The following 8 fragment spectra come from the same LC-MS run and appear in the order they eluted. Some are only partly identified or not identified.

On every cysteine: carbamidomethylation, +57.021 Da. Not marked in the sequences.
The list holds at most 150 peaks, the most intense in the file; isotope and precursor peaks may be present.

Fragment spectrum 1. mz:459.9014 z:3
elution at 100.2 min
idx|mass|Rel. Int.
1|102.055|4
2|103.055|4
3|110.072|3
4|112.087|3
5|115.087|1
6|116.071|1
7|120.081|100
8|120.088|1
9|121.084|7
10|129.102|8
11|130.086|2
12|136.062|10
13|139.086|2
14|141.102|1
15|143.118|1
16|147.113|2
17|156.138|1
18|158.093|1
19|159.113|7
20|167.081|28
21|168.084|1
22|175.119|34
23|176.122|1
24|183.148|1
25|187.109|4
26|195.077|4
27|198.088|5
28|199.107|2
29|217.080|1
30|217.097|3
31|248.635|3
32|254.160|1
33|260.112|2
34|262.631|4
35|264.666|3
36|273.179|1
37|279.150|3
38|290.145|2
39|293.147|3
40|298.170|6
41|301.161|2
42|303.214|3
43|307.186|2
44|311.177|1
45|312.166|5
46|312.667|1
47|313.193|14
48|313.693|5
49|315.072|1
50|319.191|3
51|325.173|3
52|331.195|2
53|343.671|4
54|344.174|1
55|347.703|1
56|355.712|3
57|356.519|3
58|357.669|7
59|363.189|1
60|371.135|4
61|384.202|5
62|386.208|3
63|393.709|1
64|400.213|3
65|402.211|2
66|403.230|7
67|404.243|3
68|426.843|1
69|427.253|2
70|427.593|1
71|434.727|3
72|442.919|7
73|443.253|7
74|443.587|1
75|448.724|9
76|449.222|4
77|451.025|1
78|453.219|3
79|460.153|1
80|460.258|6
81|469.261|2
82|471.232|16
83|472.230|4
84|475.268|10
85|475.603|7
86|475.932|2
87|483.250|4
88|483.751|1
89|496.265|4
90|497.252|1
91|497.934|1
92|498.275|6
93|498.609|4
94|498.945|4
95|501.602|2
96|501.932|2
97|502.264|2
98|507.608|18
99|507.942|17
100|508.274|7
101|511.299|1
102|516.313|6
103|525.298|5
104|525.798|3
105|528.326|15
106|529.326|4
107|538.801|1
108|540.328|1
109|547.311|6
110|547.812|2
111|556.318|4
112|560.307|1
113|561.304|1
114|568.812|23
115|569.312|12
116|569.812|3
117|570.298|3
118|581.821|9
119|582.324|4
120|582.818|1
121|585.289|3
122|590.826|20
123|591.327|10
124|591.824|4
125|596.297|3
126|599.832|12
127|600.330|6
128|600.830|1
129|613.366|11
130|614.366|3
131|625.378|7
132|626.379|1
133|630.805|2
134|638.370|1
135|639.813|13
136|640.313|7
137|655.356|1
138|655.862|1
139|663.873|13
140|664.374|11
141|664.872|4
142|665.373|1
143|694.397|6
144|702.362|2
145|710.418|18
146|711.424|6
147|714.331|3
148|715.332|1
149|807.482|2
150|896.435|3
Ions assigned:
- 175.12: y1
- 590.83: y11-H3PO4^2+
- 710.42: y6
- 639.81: y11^2+
- 613.37: y5
- 591.33: y11-H3PO4^2+ isotope
- 403.23: y3
- 640.31: y11^2+ isotope
- 159.11: a2
- 711.42: y6 isotope
- 547.31: y10-H3PO4^2+
- 516.31: y4
- 591.82: y11-H3PO4^2+ 2nd isotope
- 187.11: b2
- 596.30: y10^2+
- 570.30: b6-H3PO4
- 614.37: y5 isotope
- 112.09: imm R-NH3
- 355.71: y6^2+
- 630.81: y11-H2O^2+
- 547.81: y10-H3PO4^2+ isotope
- 301.16: internal-SGR
- 290.15: y2
- 402.21: internal-SGRT
- 307.19: y5^2+
- 158.09: y1-NH3
- 176.12: y1 isotope
Peptide: VSGRTS[+79.9663]PPLLDR (probable) / VSGRT[+79.9663]SPPLLDR (outside chance)

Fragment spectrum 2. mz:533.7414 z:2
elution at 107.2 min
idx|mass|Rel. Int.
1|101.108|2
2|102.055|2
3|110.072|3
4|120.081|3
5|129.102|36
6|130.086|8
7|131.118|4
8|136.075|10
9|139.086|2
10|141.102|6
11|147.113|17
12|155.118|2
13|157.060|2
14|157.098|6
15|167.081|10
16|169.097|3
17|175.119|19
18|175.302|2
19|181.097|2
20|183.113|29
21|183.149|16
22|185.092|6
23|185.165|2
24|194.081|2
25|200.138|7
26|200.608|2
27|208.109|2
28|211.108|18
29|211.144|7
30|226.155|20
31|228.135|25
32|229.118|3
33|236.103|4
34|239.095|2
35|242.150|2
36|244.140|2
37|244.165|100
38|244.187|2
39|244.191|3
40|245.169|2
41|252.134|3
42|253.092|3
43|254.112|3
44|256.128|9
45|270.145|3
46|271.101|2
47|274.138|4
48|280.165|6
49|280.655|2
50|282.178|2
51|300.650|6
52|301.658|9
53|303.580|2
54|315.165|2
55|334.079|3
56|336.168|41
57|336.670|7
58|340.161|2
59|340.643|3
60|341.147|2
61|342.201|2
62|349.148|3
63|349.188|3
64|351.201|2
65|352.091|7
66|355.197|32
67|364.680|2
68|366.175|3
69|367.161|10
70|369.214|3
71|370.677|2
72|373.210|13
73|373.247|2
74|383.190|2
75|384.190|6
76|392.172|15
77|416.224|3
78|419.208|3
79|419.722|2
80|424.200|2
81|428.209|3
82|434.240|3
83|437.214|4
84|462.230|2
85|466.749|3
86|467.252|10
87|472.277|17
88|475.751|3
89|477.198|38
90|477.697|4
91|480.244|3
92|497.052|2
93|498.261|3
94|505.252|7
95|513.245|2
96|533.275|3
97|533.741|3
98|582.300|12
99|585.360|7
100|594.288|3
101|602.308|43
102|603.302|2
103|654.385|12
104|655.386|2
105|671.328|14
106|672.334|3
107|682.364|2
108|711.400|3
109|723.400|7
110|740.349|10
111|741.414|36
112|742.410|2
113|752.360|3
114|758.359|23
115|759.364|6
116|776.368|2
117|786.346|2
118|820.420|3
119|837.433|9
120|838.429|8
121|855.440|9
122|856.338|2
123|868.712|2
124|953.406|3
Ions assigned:
- 602.31: y5
- 336.17: y6-H3PO4^2+
- 477.20: y8^2+
- 758.36: y7-H3PO4
- 175.12: y1
- 183.15: a2
- 392.17: y3
- 671.33: y6-H3PO4
- 301.66: y5^2+
- 352.09: internal-PSS[+79.9663]
- 211.14: b2
- 336.67: y6-H3PO4^2+ isotope
- 505.25: y4
- 759.36: y7-H3PO4 isotope
- 280.17: b3-H2O
- 477.70: y8^2+ isotope
- 533.74: p^2+
- 428.21: y8-H3PO4^2+
- 334.08: internal-PSS[+79.9663]-H2O
- 672.33: y6-H3PO4 isotope
- 856.34: y7
Peptide: LPSS[+79.9663]PLGCR (secure)

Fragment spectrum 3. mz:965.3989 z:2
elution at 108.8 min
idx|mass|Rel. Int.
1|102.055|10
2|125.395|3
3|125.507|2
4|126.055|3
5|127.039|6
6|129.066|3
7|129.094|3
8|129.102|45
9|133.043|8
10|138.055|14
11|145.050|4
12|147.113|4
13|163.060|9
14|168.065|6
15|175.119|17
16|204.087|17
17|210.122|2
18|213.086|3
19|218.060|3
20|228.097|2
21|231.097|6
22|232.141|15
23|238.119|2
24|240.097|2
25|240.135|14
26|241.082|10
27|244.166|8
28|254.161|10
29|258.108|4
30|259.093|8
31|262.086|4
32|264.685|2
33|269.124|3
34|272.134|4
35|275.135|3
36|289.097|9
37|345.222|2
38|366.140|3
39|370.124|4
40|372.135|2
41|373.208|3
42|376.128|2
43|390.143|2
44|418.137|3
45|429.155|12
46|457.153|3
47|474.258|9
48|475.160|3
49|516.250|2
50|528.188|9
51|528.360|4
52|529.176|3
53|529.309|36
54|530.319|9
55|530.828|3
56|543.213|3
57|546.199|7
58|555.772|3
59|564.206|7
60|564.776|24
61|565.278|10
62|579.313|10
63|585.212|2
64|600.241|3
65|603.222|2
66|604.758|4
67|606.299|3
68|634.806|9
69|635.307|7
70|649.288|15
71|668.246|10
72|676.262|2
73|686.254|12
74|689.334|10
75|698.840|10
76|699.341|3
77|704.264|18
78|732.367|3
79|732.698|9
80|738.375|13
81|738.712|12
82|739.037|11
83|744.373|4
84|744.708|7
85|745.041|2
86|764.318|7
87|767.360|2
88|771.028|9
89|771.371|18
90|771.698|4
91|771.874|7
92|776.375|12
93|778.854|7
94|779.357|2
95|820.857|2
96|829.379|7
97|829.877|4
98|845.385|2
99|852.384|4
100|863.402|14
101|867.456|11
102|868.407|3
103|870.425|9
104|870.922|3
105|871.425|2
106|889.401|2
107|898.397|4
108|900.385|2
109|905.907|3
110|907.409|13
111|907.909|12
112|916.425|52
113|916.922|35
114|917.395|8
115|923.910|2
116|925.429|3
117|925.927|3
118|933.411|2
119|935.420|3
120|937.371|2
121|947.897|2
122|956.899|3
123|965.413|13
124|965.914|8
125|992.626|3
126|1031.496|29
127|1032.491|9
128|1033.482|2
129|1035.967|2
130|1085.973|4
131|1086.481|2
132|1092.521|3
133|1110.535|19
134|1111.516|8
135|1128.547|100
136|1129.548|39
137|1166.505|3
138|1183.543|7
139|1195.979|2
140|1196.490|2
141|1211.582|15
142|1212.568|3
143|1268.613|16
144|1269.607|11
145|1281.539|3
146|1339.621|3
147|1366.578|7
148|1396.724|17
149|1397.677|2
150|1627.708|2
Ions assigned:
- 1128.55: y11
- 1129.55: y11 isotope
- 529.31: y5
- 1031.50: y10
- 564.78: y11^2+
- 1110.54: y11-H2O
- 704.26: b8-H3PO4
- 175.12: y1
- 1268.61: y13-H3PO4
- 1211.58: y12-H3PO4
- 232.14: y2
- 863.40: y8
- 776.38: y7
- 1269.61: y13-H3PO4 isotope
- 689.33: y6
- 565.28: y11^2+ isotope
- 698.84: y15-H3PO4^2+
- 1032.49: y10 isotope
- 634.81: y13-H3PO4^2+
- 289.10: internal-CGA
- 1111.52: y11-NH3
- 133.04: imm C(cam)
- 778.85: y16-H3PO4^2+
- 829.38: y17-H3PO4^2+
- 564.21: b6
- 546.20: b6-H2O
- 1366.58: y13
- 635.31: y13-H3PO4^2+ isotope
- 262.09: internal-TC
- 258.11: b3-H2O
- 829.88: y17-H3PO4^2+ isotope
- 699.34: y15-H3PO4^2+ isotope
- 418.14: b4-H2O
- 475.16: b5-H2O
- 129.07: internal-GA
- 555.77: y11-H2O^2+
- 606.30: y12-H3PO4^2+
- 218.06: internal-CG
- 600.24: internal-PPASSC
- 516.25: y10^2+
- 779.36: y16-H3PO4^2+ isotope
- 376.13: internal-T[+79.9663]PP
- 845.39: y8-H2O
- 345.22: y3
- 603.22: b7-H2O
- 390.14: internal-TCGA
Peptide: SSTCGAGT[+79.9663]PPASSCPSLGR (secure)

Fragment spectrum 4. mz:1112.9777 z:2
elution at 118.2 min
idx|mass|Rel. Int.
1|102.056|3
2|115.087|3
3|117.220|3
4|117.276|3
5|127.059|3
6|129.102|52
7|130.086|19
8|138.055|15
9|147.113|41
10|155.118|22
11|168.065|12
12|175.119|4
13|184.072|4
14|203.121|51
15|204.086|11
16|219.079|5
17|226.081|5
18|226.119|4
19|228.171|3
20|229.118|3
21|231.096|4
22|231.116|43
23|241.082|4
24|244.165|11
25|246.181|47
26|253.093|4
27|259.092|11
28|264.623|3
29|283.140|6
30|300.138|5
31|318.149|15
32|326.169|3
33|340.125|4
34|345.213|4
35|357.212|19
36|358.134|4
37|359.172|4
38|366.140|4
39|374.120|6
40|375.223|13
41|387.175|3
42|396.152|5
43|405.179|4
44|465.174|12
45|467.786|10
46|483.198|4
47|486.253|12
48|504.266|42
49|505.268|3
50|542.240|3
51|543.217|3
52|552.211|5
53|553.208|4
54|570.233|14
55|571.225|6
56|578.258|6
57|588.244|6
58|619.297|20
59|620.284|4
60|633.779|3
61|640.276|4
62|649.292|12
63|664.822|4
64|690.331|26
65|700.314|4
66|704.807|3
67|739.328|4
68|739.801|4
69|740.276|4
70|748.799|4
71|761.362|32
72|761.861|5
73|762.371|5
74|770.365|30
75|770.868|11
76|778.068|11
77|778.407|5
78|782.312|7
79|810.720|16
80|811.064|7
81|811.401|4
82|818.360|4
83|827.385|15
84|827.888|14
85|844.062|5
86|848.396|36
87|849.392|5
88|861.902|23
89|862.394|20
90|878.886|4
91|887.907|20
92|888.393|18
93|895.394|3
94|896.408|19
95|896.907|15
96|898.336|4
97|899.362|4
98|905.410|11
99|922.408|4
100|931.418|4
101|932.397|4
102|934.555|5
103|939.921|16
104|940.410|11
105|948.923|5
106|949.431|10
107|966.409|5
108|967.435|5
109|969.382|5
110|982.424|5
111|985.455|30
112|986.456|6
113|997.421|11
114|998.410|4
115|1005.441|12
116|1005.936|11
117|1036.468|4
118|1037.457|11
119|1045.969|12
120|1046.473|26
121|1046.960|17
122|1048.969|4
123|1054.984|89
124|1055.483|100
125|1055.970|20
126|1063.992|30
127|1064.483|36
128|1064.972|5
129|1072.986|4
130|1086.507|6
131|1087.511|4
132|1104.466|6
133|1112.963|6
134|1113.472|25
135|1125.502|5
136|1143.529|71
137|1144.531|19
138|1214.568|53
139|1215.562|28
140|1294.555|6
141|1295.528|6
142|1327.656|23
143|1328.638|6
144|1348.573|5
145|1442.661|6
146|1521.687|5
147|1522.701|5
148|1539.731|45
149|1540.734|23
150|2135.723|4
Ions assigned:
- 1143.53: y11
- 1214.57: y12
- 129.10: y1-H2O
- 203.12: a2
- 246.18: y2
- 1539.73: y15
- 231.12: b2
- 504.27: y4
- 147.11: y1
- 848.40: y8
- 761.36: y7
- 985.46: y9
- 770.37: y15^2+
- 1063.99: p-H3PO4^2+
- 1215.56: y12 isotope
- 690.33: y6
- 861.90: y17-H3PO4^2+
- 1327.66: y13
- 1540.73: y15 isotope
- 619.30: y5
- 1144.53: y11 isotope
- 357.21: y3-H2O
- 130.09: y1-NH3
- 318.15: b3
- 827.39: y16^2+
- 827.89: y16^2+ isotope
- 375.22: y3
- 486.25: y4-H2O
- 770.87: y15^2+ isotope
- 905.41: y18-H3PO4^2+
- 259.09: internal-EE
- 949.43: y19-H3PO4^2+ isotope
- 1086.51: y10
- 1442.66: y14
- 588.24: b6-H3PO4
- 1104.47: p-NH3^2+
- 374.12: internal-DEE
- 986.46: y9 isotope
- 1125.50: y11-H2O
- 967.44: y9-H2O
- 762.37: y7 isotope
- 849.39: y8 isotope
- 948.92: y19-H3PO4^2+
- 219.08: internal-MS
- 300.14: b3-H2O
- 241.08: internal-EE-H2O
- 1087.51: y10 isotope
- 231.10: internal-EE-CO
- 405.18: b4
- 229.12: internal-DL
- 228.17: y2-H2O
- 102.06: imm E
- 326.17: internal-PDL
- 387.18: b4-H2O
- 505.27: y4 isotope
Peptide: VMSSS[+79.9663]NPDLAGTHSAADEEVK (probable) / VMSS[+79.9663]SNPDLAGTHSAADEEVK (outside chance)

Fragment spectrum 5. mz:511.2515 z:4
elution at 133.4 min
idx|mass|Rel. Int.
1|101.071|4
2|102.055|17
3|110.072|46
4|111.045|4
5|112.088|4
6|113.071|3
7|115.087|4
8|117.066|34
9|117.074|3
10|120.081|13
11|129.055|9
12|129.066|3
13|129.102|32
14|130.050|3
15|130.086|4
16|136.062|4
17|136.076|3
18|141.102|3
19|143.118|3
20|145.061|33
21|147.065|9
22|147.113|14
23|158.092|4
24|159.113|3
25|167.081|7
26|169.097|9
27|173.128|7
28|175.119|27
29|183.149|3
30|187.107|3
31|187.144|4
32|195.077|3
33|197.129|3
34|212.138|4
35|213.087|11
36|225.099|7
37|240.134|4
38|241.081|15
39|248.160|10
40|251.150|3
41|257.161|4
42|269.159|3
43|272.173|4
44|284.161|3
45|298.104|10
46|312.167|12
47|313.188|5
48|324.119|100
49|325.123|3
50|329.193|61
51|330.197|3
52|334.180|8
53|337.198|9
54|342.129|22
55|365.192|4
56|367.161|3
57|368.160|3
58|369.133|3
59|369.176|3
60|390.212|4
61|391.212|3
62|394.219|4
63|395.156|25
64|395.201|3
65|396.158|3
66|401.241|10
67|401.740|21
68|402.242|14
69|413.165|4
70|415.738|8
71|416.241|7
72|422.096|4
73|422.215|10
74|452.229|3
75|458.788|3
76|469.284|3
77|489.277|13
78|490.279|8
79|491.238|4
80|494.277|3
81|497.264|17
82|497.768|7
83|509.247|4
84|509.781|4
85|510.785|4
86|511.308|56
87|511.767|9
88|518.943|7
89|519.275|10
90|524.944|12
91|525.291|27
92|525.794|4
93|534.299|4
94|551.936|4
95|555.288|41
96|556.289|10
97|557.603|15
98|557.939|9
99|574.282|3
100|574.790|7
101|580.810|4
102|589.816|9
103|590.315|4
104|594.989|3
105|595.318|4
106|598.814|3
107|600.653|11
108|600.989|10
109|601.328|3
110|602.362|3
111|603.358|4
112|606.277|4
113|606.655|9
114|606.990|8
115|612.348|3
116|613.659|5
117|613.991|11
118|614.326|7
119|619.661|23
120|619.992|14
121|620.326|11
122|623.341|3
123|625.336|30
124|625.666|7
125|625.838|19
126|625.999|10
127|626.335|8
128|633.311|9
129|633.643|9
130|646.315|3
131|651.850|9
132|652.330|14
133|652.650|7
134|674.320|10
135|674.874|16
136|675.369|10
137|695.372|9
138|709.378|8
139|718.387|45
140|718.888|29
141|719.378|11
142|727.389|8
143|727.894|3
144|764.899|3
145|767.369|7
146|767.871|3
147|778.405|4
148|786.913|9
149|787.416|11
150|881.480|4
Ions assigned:
- 329.19: y3
- 110.07: imm H
- 718.39: y14-H3PO4^2+
- 555.29: y5
- 117.07: a2
- 145.06: b2
- 625.34: y12-H3PO4^2+
- 718.89: y14-H3PO4^2+ isotope
- 175.12: y1
- 525.29: y10-H3PO4^2+
- 625.84: y12-H3PO4^2+ isotope
- 102.06: imm E
- 674.87: y13-H3PO4^2+
- 557.60: y15^3+
- 652.33: y19^3+
- 312.17: y3-NH3
- 787.42: y15-H3PO4^2+ isotope
- 556.29: y5 isotope
- 674.32: y12^2+
- 633.31: y18^3+
- 633.64: y18^3+ isotope
- 786.91: y15-H3PO4^2+
- 557.94: y15^3+ isotope
- 589.82: y11-H3PO4^2+
- 651.85: b14-H2O^2+
- 695.37: b15-H3PO4^2+
- 169.10: internal-SV-H2O
- 626.34: y12-H3PO4^2+ 2nd isotope
- 767.37: y14^2+
- 225.10: internal-HS
- 590.32: y11-H3PO4^2+ isotope
- 525.79: y10-H3PO4^2+ isotope
- 112.09: imm R-NH3
- 158.09: y1-NH3
- 491.24: b6-H2O
- 365.19: internal-GGLH
- 509.25: b6
- 187.11: internal-SV
- 330.20: y3 isotope
- 574.28: y10^2+
- 767.87: y14^2+ isotope
- 395.20: internal-GLHS
- 159.11: internal-SV-CO
- 251.15: internal-LH
Peptide: SGGGLHSVAEGVRLS[+79.9663]PEPGR (secure)

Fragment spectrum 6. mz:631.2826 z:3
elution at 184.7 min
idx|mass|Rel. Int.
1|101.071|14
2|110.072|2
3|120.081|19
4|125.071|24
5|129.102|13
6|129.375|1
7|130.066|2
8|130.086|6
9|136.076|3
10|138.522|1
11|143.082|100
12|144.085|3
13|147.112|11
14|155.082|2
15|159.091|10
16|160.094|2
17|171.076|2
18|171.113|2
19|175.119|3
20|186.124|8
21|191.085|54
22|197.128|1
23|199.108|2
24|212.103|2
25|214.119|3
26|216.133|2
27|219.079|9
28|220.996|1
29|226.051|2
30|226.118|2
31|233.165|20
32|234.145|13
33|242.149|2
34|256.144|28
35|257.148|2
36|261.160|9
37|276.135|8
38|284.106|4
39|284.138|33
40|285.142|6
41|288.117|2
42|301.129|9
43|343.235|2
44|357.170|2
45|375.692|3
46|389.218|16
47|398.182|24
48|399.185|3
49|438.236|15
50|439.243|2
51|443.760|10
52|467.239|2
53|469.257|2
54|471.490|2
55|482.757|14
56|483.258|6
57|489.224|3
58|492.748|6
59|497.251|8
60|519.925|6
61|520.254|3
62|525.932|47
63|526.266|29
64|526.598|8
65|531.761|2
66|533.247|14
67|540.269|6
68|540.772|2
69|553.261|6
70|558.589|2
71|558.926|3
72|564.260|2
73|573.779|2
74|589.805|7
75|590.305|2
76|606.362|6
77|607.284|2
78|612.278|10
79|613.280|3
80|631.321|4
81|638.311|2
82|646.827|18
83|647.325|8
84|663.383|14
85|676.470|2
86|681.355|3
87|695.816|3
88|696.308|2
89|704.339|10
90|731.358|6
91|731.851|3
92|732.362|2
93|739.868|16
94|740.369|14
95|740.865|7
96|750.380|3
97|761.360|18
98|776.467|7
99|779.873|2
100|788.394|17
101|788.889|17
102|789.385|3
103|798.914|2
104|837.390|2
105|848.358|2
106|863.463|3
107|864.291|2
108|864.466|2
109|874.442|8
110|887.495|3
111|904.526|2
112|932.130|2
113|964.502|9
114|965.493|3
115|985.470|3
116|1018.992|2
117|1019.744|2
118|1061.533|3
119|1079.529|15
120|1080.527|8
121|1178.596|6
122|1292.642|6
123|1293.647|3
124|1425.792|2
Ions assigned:
- 191.09: a2
- 398.18: internal-PWN
- 120.08: imm F
- 646.83: y12-H3PO4^2+
- 788.89: y14-H3PO4^2+ isotope
- 788.39: y14-H3PO4^2+
- 739.87: y13-H3PO4^2+
- 1079.53: y10-H3PO4
- 438.24: y4
- 482.76: y9-H3PO4^2+
- 740.37: y13-H3PO4^2+ isotope
- 129.10: y1-H2O
- 234.15: y2
- 147.11: y1
- 612.28: internal-PWNVD
- 159.09: imm W
- 964.50: y9-H3PO4
- 219.08: b2
- 647.33: y12-H3PO4^2+ isotope
- 497.25: internal-PWNV
- 1080.53: y10-H3PO4 isotope
- 589.81: y11-H3PO4^2+
- 740.87: y13-H3PO4^2+ 2nd isotope
- 130.09: y1-NH3
- 483.26: y9-H3PO4^2+ isotope
- 553.26: y5
- 1292.64: y12-H3PO4
- 1178.60: y11-H3PO4
- 540.27: y10-H3PO4^2+
- 681.36: y6
- 750.38: y7-H3PO4
- 863.46: y8-H3PO4
- 375.69: y7-H3PO4^2+
- 613.28: internal-PWNVD isotope
- 789.39: y14-H3PO4^2+ 2nd isotope
- 695.82: y12^2+
- 399.19: internal-PWN isotope
- 558.93: y14^3+ isotope
- 1293.65: y12-H3PO4 isotope
- 864.47: y8-H3PO4 isotope
- 558.59: y14^3+
- 216.13: y2-H2O
- 160.09: imm W isotope
- 590.31: y11-H3PO4^2+ isotope
- 837.39: y14^2+
- 848.36: y7
- 540.77: y10-H3PO4^2+ isotope
- 439.24: y4 isotope
Peptide: SMPWNVDTLS[+79.9663]KDGFSK (secure)

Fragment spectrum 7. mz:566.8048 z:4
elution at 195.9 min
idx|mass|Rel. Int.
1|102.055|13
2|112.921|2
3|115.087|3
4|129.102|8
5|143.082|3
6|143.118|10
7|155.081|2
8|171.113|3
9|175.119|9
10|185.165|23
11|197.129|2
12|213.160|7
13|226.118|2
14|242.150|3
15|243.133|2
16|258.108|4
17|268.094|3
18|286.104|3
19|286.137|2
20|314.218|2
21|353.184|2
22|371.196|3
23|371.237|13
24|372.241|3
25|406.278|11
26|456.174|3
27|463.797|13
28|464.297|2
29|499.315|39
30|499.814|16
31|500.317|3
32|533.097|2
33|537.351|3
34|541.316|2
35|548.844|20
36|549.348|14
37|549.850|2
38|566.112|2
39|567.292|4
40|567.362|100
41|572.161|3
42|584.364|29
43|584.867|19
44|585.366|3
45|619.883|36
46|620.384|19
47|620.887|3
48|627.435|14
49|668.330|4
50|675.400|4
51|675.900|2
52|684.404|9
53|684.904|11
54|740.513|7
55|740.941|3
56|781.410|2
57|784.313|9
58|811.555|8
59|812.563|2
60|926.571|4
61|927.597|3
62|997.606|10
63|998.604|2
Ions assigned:
- 499.32: y9^2+
- 619.88: y12^2+
- 584.36: y11^2+
- 185.17: a2
- 548.84: y10^2+
- 584.87: y11^2+ isotope
- 620.38: y12^2+ isotope
- 499.81: y9^2+ isotope
- 627.44: y5
- 549.35: y10^2+ isotope
- 102.06: imm E
- 371.24: y3
- 463.80: y8^2+
- 684.90: y13^2+ isotope
- 406.28: y7^2+
- 997.61: y9
- 143.12: internal-AV-CO
- 784.31: b7
- 684.40: y13^2+
- 175.12: y1
- 811.56: y7
- 740.51: y6
- 213.16: b2
- 926.57: y8
- 675.40: y13-H2O^2+
- 258.11: internal-ADA
- 500.32: y9^2+ 2nd isotope
- 620.89: y12^2+ 2nd isotope
- 143.08: internal-AA
- 115.09: internal-AA-CO
- 585.37: y11^2+ 2nd isotope
- 171.11: internal-AV
- 740.94: y14^2+
- 242.15: internal-AAV
- 372.24: y3 isotope
- 197.13: internal-PV
- 998.60: y9 isotope
- 464.30: y8^2+ isotope
- 243.13: internal-LE
- 812.56: y7 isotope
- 549.85: y10^2+ 2nd isotope
- 675.90: y13-H2O^2+ isotope
- 314.22: y5^2+
Peptide: VLSTS[+79.9663]TDLEAAVADALKKPVR (outside chance) / VLS[+79.9663]TSTDLEAAVADALKKPVR (outside chance) / VLST[+79.9663]STDLEAAVADALKKPVR (outside chance) / VLSTST[+79.9663]DLEAAVADALKKPVR (outside chance)

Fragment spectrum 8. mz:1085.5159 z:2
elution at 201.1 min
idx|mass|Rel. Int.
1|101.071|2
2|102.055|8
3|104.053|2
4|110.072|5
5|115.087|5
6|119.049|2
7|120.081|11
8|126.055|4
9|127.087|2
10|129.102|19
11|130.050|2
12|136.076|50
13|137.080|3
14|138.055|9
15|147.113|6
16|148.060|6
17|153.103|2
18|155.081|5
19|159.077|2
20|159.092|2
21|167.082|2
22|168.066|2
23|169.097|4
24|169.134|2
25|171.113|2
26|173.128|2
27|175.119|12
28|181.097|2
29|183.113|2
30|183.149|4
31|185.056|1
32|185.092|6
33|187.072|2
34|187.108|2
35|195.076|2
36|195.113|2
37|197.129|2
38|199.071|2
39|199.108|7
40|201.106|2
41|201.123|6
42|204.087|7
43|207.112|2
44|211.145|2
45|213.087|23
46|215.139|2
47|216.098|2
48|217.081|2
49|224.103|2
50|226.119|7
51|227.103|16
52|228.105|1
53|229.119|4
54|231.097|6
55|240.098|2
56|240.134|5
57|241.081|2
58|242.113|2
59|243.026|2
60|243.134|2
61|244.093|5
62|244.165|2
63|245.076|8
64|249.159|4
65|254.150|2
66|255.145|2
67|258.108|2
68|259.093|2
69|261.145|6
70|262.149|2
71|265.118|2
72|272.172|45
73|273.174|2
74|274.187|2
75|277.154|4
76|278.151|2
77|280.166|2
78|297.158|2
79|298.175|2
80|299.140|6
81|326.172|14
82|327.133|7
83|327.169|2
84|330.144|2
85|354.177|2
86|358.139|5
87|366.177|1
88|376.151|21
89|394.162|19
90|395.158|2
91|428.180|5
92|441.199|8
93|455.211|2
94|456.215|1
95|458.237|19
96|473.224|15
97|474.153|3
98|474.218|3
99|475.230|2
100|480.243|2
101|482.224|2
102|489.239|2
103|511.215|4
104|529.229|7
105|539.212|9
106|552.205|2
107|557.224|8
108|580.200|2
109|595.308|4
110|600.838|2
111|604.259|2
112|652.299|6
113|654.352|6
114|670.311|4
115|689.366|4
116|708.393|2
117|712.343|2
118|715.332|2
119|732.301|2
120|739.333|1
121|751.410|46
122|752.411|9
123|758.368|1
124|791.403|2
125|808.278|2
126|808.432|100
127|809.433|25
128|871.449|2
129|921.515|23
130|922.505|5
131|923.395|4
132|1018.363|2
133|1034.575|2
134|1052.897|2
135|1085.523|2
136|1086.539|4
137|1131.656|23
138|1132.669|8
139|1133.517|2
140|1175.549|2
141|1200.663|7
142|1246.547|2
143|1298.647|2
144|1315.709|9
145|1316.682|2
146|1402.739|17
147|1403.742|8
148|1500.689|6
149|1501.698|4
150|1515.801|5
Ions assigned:
- 808.43: y8
- 136.08: imm Y
- 751.41: y7
- 272.17: y2
- 809.43: y8 isotope
- 921.52: y9
- 1131.66: y11
- 213.09: b2-H2O
- 376.15: b3-H2O
- 458.24: y4
- 394.16: b3
- 1402.74: y14-H3PO4
- 227.10: internal-EP
- 175.12: y1
- 752.41: y7 isotope
- 1315.71: y13-H3PO4
- 539.21: b4-H2O
- 1403.74: y14-H3PO4 isotope
- 102.06: a1
- 557.22: b4
- 199.11: internal-EP-CO
- 327.13: internal-YY
- 529.23: a4
- 654.35: y6
- 299.14: internal-YY-CO
- 201.12: internal-LS
- 231.10: b2
- 652.30: b5-H2O
- 428.18: internal-TYY
- 155.08: internal-GP
- 670.31: b5
- 183.15: internal-PL-CO
- 277.15: internal-YL
- 249.16: internal-YL-CO
- 137.08: imm Y isotope
- 255.15: y2-NH3
- 273.17: y2 isotope
- 791.40: y8-NH3
- 265.12: internal-TY
- 169.13: internal-PV-CO
- 183.11: internal-LS-H2O
- 159.08: internal-GE-CO
- 171.11: internal-LG
- 187.07: internal-GE
- 173.13: internal-LS-CO
- 211.15: internal-PL
- 600.84: y12-H3PO4^2+
- 197.13: internal-PV
- 480.24: internal-PPVGE
- 1298.65: y12
- 254.15: internal-PVG
- 195.11: internal-PP
- 127.09: internal-GP-CO
- 739.33: b6-H2O
- 228.11: internal-EP isotope
Peptide: ETYYLSDS[+79.9663]PLLGPPVGEPR (probable) / ETYYLS[+79.9663]DSPLLGPPVGEPR (outside chance)

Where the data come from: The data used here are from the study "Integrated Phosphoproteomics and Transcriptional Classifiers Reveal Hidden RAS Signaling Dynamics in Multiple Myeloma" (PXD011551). Sample origin: Homo sapiens. Phosphoproteomics of human multiple myeloma cell lines to study RAS-related signaling. Here two lines, MM.1S and AMO-1, are profiled in three biological replicates each, label-free. The sample: health: multiple myeloma; strain: MM.1S; extract: phosphopeptide enrichment (Fe3+-IMAC). Proteolysis: trypsin. Measured on Q Exactive Plus (HCD).